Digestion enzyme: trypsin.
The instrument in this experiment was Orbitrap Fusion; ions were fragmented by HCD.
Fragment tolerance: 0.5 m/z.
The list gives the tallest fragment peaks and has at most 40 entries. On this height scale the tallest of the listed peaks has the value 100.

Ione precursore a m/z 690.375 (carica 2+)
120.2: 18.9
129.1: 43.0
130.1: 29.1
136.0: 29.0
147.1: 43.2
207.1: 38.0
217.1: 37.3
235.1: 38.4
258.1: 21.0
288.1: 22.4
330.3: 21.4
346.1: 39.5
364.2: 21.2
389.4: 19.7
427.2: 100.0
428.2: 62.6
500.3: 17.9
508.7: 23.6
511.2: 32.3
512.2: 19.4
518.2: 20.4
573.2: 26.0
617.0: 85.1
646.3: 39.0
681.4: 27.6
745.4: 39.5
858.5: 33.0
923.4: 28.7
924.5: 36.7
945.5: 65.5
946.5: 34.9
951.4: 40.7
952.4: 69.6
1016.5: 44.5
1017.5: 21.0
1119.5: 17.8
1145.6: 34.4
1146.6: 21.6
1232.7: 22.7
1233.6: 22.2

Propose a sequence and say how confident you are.
FSEASLVKELEK
Reliability: 99%

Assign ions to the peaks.
129.1 → y1-18
147.1 → y1
207.1 → a2
217.1 → b2-18
235.1 → b2
258.1 → y2-18
346.1 → b3-18
364.2 → b3
389.4 → y3
500.3 → y4-18
508.7 → y9(2+)
518.2 → y4
573.2 → y10(2+)
617.0 → y11(2+)
646.3 → y5
681.4 → parent-18(2+)
745.4 → y6
858.5 → y7
945.5 → y8
946.5 → y8 M+1
1016.5 → y9
1017.5 → y9 M+1
1145.6 → y10
1146.6 → y10 M+1
1232.7 → y11

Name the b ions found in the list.
b2 and b3.

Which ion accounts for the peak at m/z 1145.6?
Peak at m/z 1145.6, assigned y10: the last 10 residues (EASLVKELEK), charge 1+.

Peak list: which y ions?
y1, y3, y4, y5, y6, y7, y8, y9, y10 and y11.

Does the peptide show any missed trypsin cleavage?
No cut occurred after K8, so the count is 1.